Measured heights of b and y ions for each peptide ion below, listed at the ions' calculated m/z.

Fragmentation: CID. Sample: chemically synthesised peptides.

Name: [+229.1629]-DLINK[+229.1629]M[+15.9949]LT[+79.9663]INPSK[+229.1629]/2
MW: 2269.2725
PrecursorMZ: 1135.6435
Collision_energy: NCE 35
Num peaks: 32
345.197 11 b1
376.276 21 y1
458.281 8 b2
463.308 7 y2
484.754 3 y6^2
541.296 2 y7^2
560.361 92 y3
571.365 13 b3
651.896 7 b7^2
674.403 100 y4
685.408 16 b4
742.403 3 b8^2
787.488 88 y5
793.443 6 y9^2
850.465 11 y10^2
855.967 6 b10^2
904.493 3 b11^2
907.007 24 y11^2
948.009 94 b12^2
963.549 40 y12^2
968.502 12 y6
1042.666 42 b5
1081.586 52 y7
1189.702 9 b6
1228.621 4 y8
1302.786 28 b7
1585.879 4 y9
1596.884 9 b9
1699.922 8 y10
1710.927 38 b10
1895.011 3 b12
1926.090 13 y12

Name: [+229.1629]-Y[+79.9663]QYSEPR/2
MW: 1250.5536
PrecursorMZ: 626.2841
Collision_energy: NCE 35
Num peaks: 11
272.172 82 y2
401.214 4 y3
473.200 3 b1
488.246 5 y4
601.258 5 b2
651.310 2 y5
764.322 10 b3
779.368 2 y6
851.354 4 b4
980.396 100 b5
1077.449 3 b6

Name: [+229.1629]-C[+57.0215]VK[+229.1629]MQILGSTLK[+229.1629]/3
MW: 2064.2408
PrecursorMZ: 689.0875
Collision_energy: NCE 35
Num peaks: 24
376.276 34 y1
390.201 6 b1
423.767 11 b3^2
489.269 31 b2
544.847 4 y8^2
553.317 100 b5^2
590.407 14 y3
610.368 70 y9^2
666.401 80 b7^2
677.440 31 y4
694.912 13 b8^2
734.461 53 y5
738.428 14 b9^2
788.951 27 b10^2
838.531 16 y11^2
845.493 9 b11^2
846.527 24 b3
847.545 30 y6
960.629 14 y7
977.568 3 b4
1088.688 4 y8
1105.626 3 b5
1218.710 34 b6
1219.728 27 y9

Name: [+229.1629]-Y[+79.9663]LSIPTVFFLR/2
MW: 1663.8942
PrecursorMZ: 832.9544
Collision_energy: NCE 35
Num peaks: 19
288.203 4 y2
435.271 12 y3
473.200 32 b1
582.340 26 y4
586.284 18 b2
673.316 14 b3
681.408 9 y5
782.456 5 y6
786.400 66 b4
879.509 100 y7
883.453 2 b5
984.500 3 b6
992.593 10 y8
1079.625 15 y9
1083.569 4 b7
1192.709 10 y10
1230.637 6 b8
1377.706 2 b9
1490.790 5 b10

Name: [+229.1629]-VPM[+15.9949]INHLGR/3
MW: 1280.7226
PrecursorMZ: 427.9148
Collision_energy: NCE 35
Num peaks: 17
175.119 8 y1
232.140 33 y2
241.645 33 y4^2
298.667 29 y5^2
329.239 58 b1
345.224 71 y3
355.209 12 y6^2
469.260 54 b6^2
477.253 21 y8^2
482.283 100 y4
525.802 17 b7^2
554.313 12 b8^2
573.327 67 b3
596.326 71 y5
686.411 17 b4
709.410 12 y6
800.454 17 b5

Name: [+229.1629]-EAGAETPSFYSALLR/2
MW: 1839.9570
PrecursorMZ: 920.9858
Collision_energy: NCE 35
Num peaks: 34
288.203 3 y2
359.213 45 b1
401.287 4 y3
430.250 29 b2
472.324 7 y4
478.764 1 y8^2
487.271 35 b3
527.290 2 y9^2
558.308 44 b4
559.356 20 y5
577.814 1 y10^2
642.335 8 y11^2
677.854 5 y12^2
687.351 94 b5
706.364 2 y13^2
722.420 19 y6
741.883 3 y14^2
788.399 96 b6
869.488 14 y7
885.452 10 b7
956.520 9 y8
972.484 11 b8
1053.573 100 y9
1119.552 20 b9
1154.620 77 y10
1282.615 14 b10
1283.663 42 y11
1354.700 21 y12
1369.647 10 b11
1411.722 42 y13
1440.684 10 b12
1482.759 51 y14
1553.769 14 b13
1666.853 26 b14

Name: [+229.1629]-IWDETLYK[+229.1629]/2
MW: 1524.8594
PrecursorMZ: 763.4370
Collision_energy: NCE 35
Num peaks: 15
343.254 25 b1
376.276 19 y1
377.239 4 y4^2
529.334 11 b2
539.339 28 y2
644.361 100 b3
652.423 14 y3
753.471 19 y4
773.403 14 b4
874.451 13 b5
882.513 78 y5
987.535 18 b6
997.540 22 y6
1150.598 13 b7
1183.620 52 y7